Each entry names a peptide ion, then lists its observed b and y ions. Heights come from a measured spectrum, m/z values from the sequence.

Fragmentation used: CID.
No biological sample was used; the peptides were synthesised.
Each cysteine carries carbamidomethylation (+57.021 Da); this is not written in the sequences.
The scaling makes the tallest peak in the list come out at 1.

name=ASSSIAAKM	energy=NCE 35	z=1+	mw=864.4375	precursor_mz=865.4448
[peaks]
#1 246.108|0.004 b(3)
#2 278.153|0.246 y(2)
#3 333.140|0.026 b(4)
#4 349.190|0.374 y(3)
#5 420.228|0.926 y(4)
#6 446.225|0.361 b(5)
#7 517.262|0.635 b(6)
#8 533.312|0.220 y(5)
#9 588.299|1.000 b(7)
#10 620.344|0.231 y(6)
#11 707.376|0.336 y(7)
#12 716.394|0.736 b(8)
#13 794.408|0.084 y(8)

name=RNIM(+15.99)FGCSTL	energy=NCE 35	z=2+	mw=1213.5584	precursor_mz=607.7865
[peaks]
#1 233.150|0.177 y(2)
#2 271.151|0.019 b(2)
#3 320.182|0.141 y(3)
#4 368.184|0.033 b(6)++
#5 384.235|0.183 b(3)
#6 448.199|0.220 b(7)++
#7 480.212|0.114 y(4)
#8 531.271|0.640 b(4)
#9 537.234|0.273 y(5)
#10 542.239|1.000 b(9)++
#11 678.339|0.442 b(5)
#12 684.302|0.533 y(6)
#13 735.361|0.213 b(6)
#14 831.338|0.193 y(7)
#15 895.391|0.685 b(7)
#16 944.422|0.039 y(8)
#17 982.423|0.461 b(8)
#18 1058.464|0.005 y(9)
#19 1083.471|0.100 b(9)

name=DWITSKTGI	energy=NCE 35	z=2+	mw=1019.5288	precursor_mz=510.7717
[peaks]
#1 189.123|0.019 y(2)
#2 209.637|0.001 y(4)++
#3 253.153|0.001 y(5)++
#4 290.171|0.042 y(3)
#5 302.114|0.738 b(2)
#6 360.219|0.012 y(7)++
#7 366.190|0.002 b(6)++
#8 415.198|0.439 b(3)
#9 418.266|0.070 y(4)
#10 445.224|0.016 b(8)++
#11 453.258|0.029 y(8)++
#12 505.298|0.143 y(5)
#13 516.245|0.013 b(4)
#14 603.277|0.024 b(5)
#15 606.346|1.000 y(6)
#16 719.430|0.938 y(7)
#17 731.372|0.045 b(6)
#18 832.420|0.058 b(7)
#19 889.441|0.050 b(8)

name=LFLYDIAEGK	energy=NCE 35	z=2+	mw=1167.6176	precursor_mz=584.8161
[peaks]
#1 204.134|0.027 y(2)
#2 259.153|0.001 y(5)++
#3 261.160|0.377 b(2)
#4 333.177|0.044 y(3)
#5 374.244|0.136 b(3)
#6 398.198|0.001 y(7)++
#7 404.214|0.053 y(4)
#8 454.740|0.052 y(8)++
#9 517.298|0.054 y(5)
#10 528.274|0.002 y(9)++
#11 537.307|0.042 b(4)
#12 632.325|0.198 y(6)
#13 652.334|0.030 b(5)
#14 765.418|0.034 b(6)
#15 795.388|0.534 y(7)
#16 836.455|0.040 b(7)
#17 908.472|1.000 y(8)
#18 965.498|0.045 b(8)
#19 1022.519|0.007 b(9)
#20 1055.541|0.050 y(9)

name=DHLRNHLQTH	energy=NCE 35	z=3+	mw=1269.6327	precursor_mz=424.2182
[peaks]
#1 127.050|0.025 b(2)++
#2 129.066|0.233 y(2)++
#3 156.077|1.000 y(1)
#4 193.095|0.022 y(3)++
#5 253.093|0.485 b(2)
#6 257.124|0.106 y(2)
#7 261.643|0.050 b(4)++
#8 318.167|0.345 y(5)++
#9 366.177|0.562 b(3)
#10 375.188|0.213 y(6)++
#11 387.194|0.449 b(6)++
#12 443.736|0.429 b(7)++
#13 453.239|0.384 y(7)++
#14 498.267|0.748 y(4)
#15 507.765|0.786 b(8)++
#16 509.781|0.880 y(8)++
#17 522.278|0.891 b(4)
#18 558.289|0.858 b(9)++
#19 578.310|0.209 y(9)++
#20 635.326|0.138 y(5)
#21 636.321|0.078 b(5)
#22 749.369|0.046 y(6)
#23 773.380|0.040 b(6)
#24 886.464|0.015 b(7)
#25 905.470|0.009 y(7)

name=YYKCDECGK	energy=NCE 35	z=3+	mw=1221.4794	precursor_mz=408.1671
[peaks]
#1 147.113|0.048 y(1)
#2 204.134|0.031 y(2)
#3 228.118|0.018 b(3)++
#4 247.107|0.017 y(4)++
#5 304.621|0.025 y(5)++
#6 308.133|0.035 b(4)++
#7 327.134|0.045 b(2)
#8 364.165|0.233 y(3)
#9 365.647|0.161 b(5)++
#10 384.636|0.141 y(6)++
#11 430.168|0.087 b(6)++
#12 448.684|0.526 y(7)++
#13 493.208|0.076 y(4)
#14 510.184|0.043 b(7)++
#15 530.215|1.000 y(8)++
#16 538.694|0.050 b(8)++
#17 608.234|0.021 y(5)
#18 615.260|0.011 b(4)
#19 730.286|0.014 b(5)
#20 768.265|0.035 y(6)
#21 859.329|0.004 b(6)

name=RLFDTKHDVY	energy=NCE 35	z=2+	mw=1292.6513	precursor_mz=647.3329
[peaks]
#1 182.081|0.006 y(1)
#2 270.192|0.012 b(2)
#3 281.150|0.032 y(2)
#4 317.171|0.002 b(5)++
#5 331.169|0.013 y(5)++
#6 381.219|0.010 b(6)++
#7 396.177|0.035 y(3)
#8 417.261|0.046 b(3)
#9 439.206|0.067 y(7)++
#10 449.748|0.070 b(7)++
#11 507.262|0.264 b(8)++
#12 532.288|0.862 b(4)
#13 533.235|1.000 y(4)
#14 633.336|0.087 b(5)
#15 661.330|0.028 y(5)
#16 761.430|0.329 b(6)
#17 762.378|0.830 y(6)
#18 877.405|0.019 y(7)
#19 898.489|0.049 b(7)
#20 1013.516|0.016 b(8)
#21 1024.473|0.009 y(8)
#22 1112.585|0.001 b(9)
#23 1137.557|0.002 y(9)

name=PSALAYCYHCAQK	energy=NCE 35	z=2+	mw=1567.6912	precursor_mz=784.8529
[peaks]
#1 256.129|0.167 b(3)
#2 275.171|0.101 y(2)
#3 346.208|0.142 y(3)
#4 369.213|0.221 b(4)
#5 440.250|0.220 b(5)
#6 506.239|0.296 y(4)
#7 532.237|0.060 b(9)++
#8 565.231|0.104 y(8)++
#9 600.750|0.155 y(9)++
#10 603.314|0.308 b(6)
#11 612.252|0.090 b(10)++
#12 643.298|0.463 y(5)
#13 657.292|0.360 y(10)++
#14 692.810|0.536 y(11)++
#15 711.800|0.398 b(12)++
#16 736.326|0.337 y(12)++
#17 763.344|0.334 b(7)
#18 806.361|0.237 y(6)
#19 926.408|0.117 b(8)
#20 966.392|0.641 y(7)
#21 1063.467|0.329 b(9)
#22 1129.455|1.000 y(8)
#23 1200.492|0.612 y(9)
#24 1223.497|0.070 b(10)
#25 1294.534|0.136 b(11)
#26 1313.577|0.117 y(10)
#27 1384.614|0.020 y(11)
#28 1422.593|0.079 b(12)
#29 1471.646|0.017 y(12)

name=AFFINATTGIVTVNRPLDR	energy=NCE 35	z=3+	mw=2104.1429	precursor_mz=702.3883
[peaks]
#1 202.119|0.003 y(3)++
#2 219.113|0.035 b(2)
#3 290.146|0.007 y(2)
#4 366.181|0.152 b(3)
#5 403.230|0.006 y(3)
#6 435.251|0.018 y(7)++
#7 479.265|0.078 b(4)
#8 485.775|0.014 y(8)++
#9 500.283|0.013 y(4)
#10 535.309|0.076 y(9)++
#11 591.851|0.036 y(10)++
#12 593.308|0.066 b(5)
#13 620.362|0.157 y(11)++
#14 656.384|0.023 y(5)
#15 664.345|0.070 b(6)
#16 670.886|0.167 y(12)++
#17 721.410|0.411 y(13)++
#18 756.928|0.278 y(14)++
#19 765.393|0.024 b(7)
#20 770.427|0.011 y(6)
#21 803.441|0.107 b(15)++
#22 813.950|1.000 y(15)++
#23 851.967|0.018 b(16)++
#24 866.441|0.070 b(8)
#25 870.492|0.594 y(16)++
#26 908.509|0.061 b(17)++
#27 923.462|0.016 b(9)
#28 1017.560|0.011 y(18)++
#29 1036.546|0.006 b(10)
#30 1069.611|0.003 y(9)
#31 1135.615|0.003 b(11)
#32 1236.662|0.001 b(12)
#33 1239.717|0.017 y(11)
#34 1335.731|0.001 b(13)
#35 1340.765|0.002 y(12)
#36 1626.892|0.001 y(15)

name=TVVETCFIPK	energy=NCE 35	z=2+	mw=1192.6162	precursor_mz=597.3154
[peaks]
#1 201.123|0.184 b(2)
#2 244.166|0.395 y(2)
#3 300.192|0.083 b(3)
#4 357.250|0.090 y(3)
#5 383.202|0.005 y(6)++
#6 429.234|0.083 b(4)
#7 497.257|0.472 y(8)++
#8 504.318|0.035 y(4)
#9 530.282|0.050 b(5)
#10 664.349|0.086 y(5)
#11 690.313|0.011 b(6)
#12 765.396|0.243 y(6)
#13 837.381|0.098 b(7)
#14 894.439|0.339 y(7)
#15 950.465|0.572 b(8)
#16 993.507|1.000 y(8)
#17 1047.518|0.028 b(9)
#18 1092.576|0.001 y(9)

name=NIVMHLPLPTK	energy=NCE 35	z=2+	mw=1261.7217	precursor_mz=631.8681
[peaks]
#1 228.134|0.215 b(2)
#2 248.160|0.044 y(2)
#3 278.179|0.051 y(5)++
#4 298.155|0.016 b(5)++
#5 327.203|0.421 b(3)
#6 345.213|0.474 y(3)
#7 354.697|0.014 b(6)++
#8 403.223|0.175 b(7)++
#9 403.250|0.175 y(7)++
#10 458.243|0.171 b(4)
#11 458.297|0.171 y(4)
#12 508.292|0.088 b(9)++
#13 518.305|1.000 y(9)++
#14 555.350|0.652 y(5)
#15 558.815|0.082 b(10)++
#16 574.847|0.624 y(10)++
#17 595.302|0.343 b(5)
#18 668.434|0.349 y(6)
#19 708.386|0.673 b(6)
#20 805.439|0.668 b(7)
#21 805.493|0.668 y(7)
#22 918.523|0.676 b(8)
#23 936.534|0.866 y(8)
#24 1015.576|0.047 b(9)
#25 1035.602|0.768 y(9)
#26 1116.623|0.134 b(10)

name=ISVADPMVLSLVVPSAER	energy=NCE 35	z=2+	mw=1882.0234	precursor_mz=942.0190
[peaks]
#1 300.192|0.003 b(3)
#2 304.162|0.006 y(2)
#3 371.229|0.010 b(4)
#4 375.199|0.004 y(3)
#5 462.231|0.014 y(4)
#6 479.272|0.007 y(9)++
#7 486.256|0.049 b(5)
#8 535.814|0.004 y(10)++
#9 559.283|1.000 y(5)
#10 583.309|0.014 b(6)
#11 585.348|0.009 y(11)++
#12 658.352|0.552 y(6)
#13 699.395|0.034 y(13)++
#14 714.349|0.017 b(7)
#15 756.908|0.012 y(14)++
#16 757.420|0.305 y(7)
#17 792.427|0.008 y(15)++
#18 813.417|0.122 b(8)
#19 841.961|0.021 y(16)++
#20 870.504|0.117 y(8)
#21 885.477|0.015 y(17)++
#22 926.502|0.134 b(9)
#23 957.536|0.277 y(9)
#24 1013.534|0.039 b(10)
#25 1070.620|0.265 y(10)
#26 1126.618|0.087 b(11)
#27 1169.689|0.055 y(11)
#28 1225.686|0.252 b(12)
#29 1300.729|0.027 y(12)
#30 1324.755|0.469 b(13)
#31 1397.782|0.385 y(13)
#32 1421.807|0.009 b(14)
#33 1508.839|0.006 b(15)
#34 1512.809|0.072 y(14)
#35 1579.876|0.016 b(16)
#36 1583.846|0.024 y(15)
#37 1682.915|0.005 y(16)
#38 1708.919|0.012 b(17)